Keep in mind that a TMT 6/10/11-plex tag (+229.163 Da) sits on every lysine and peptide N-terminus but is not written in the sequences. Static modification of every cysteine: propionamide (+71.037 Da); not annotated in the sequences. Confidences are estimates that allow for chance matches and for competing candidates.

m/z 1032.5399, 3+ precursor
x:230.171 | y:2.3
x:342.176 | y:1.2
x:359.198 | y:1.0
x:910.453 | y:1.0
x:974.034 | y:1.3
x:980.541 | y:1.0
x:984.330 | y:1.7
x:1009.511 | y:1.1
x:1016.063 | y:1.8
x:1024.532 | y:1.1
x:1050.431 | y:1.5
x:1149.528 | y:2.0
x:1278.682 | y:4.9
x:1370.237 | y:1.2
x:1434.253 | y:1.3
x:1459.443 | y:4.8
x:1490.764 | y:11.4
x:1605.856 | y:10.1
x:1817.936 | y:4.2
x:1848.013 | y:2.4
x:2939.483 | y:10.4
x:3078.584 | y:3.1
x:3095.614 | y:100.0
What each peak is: 230.171 (tag ion) | 342.176 (y3-NH3) | 359.198 (y3) | 974.034 (y15++) | 1149.528 (b7) | 1278.682 (y11) | 1490.764 (y13) | 1605.856 (b9) | 1817.936 (b11) | 1848.013 (y14) | 3095.614 (precursor)
Proposed sequence: CEQCQSVVKPDIVFFGENLPSR
Certainty: 60%
Lower-ranked matches: none of these [40%]
Measured neutral mass: 3094.598 Da

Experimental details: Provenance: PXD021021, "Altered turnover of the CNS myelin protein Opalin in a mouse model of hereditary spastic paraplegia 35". organism=Mus musculus. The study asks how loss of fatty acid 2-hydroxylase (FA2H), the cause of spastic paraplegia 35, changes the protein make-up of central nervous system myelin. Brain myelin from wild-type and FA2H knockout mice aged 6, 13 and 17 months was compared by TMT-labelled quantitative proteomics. Sample conditions: material: brain myelin; mixed conditions: wild type and FA2H knockout at 6, 13 and 17 months. Protein digestion was performed with trypsin. Measurements were performed with LTQ Orbitrap Velos as the instrument. The software merged each recognised isotope cluster into one peak at charge 1.